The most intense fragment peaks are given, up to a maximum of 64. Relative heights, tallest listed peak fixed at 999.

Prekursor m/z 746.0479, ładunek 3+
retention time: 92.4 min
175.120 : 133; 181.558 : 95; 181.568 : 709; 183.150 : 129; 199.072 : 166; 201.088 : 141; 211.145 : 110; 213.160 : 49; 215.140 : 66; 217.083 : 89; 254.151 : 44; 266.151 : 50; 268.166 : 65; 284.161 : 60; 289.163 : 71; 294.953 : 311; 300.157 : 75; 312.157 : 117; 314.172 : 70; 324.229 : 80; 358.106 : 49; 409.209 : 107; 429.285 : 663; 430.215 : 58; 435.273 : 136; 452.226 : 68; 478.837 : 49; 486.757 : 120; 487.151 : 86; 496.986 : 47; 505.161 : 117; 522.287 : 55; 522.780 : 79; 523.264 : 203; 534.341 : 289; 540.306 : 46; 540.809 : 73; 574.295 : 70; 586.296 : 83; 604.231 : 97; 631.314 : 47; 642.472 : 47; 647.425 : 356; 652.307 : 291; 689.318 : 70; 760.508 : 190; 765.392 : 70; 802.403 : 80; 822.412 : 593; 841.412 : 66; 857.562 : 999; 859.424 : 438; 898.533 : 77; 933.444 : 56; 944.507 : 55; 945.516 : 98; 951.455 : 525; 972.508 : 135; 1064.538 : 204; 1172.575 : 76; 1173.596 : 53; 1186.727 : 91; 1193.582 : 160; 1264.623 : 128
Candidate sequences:
1. LM[+15.9949]EALDLGIAEIEGLEAYNR (0.99)
Modified residues: oxidation on M2
Elemental formula: C97H158N24O34S
Theoretical neutral mass: 2235.1093 Da
Precursor error: +5.6 ppm
Source protein: U3 small nucleolar RNA-associated protein 12 (DIP2, Q12220)
Species: Saccharomyces cerevisiae
Observed mass: 2235.122 Da
Order not fixed by the main ion series: L1-L5
Interpreted peaks: 822.412 y7+; 951.455 y8+; 859.424 b8+; 652.307 y5+; 1064.538 y9+; 523.264 y4+; 1193.582 y10+; 972.508 b9+; 175.120 y1+; 1264.623 y11+; 802.403 b7+; 300.157 int ALD; 289.163 y2+; 314.172 int EAL; 689.318 b6+; 574.295 b5+; 765.392 y6+; 452.226 y3+; 841.412 b8-H2O+; 933.444 y8-H2O+

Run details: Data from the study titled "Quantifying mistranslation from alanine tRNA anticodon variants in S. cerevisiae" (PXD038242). The sample comes from Saccharomyces cerevisiae. The sample: material: cells; medium: medium lacking leucine and uracil. Enzymatic digestion was performed using trypsin. The fragmentation method was HCD, and the measurements were made on Orbitrap Eclipse.